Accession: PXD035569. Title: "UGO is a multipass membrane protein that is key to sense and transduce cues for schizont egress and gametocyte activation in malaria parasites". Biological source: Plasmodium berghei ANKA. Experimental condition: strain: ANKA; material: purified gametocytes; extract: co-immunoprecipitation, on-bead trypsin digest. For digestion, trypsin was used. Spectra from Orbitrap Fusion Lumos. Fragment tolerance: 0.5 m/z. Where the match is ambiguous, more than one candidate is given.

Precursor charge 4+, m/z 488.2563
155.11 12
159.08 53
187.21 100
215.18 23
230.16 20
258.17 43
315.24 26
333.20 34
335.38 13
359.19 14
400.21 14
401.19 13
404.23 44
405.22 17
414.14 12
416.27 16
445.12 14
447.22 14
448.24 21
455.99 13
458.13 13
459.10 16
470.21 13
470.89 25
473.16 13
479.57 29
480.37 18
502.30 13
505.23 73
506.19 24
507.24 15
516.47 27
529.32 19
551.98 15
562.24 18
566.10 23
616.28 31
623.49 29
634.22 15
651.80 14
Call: TLKGETTTKAVDAETAE[Carbamidomethyl]K, 40%; TLKGETTTKAVDAE[Carbamidomethyl]TAEK, 20%; TLKGETTTKAVD[Carbamidomethyl]AETAEK, 10%
The doubt is over which residue is modified.
Assignments under the best match: 187.21 is a2; 215.18 is b2; 333.20 is y2; 400.21 is b4; 404.23 is y3; 405.22 is y3 M+1; 505.23 is y4; 506.19 is y4 M+1; 516.47 is b10(2+) or b15(3+); 529.32 is b5; 566.10 is b11(2+); 623.49 is b12(2+); 634.22 is y5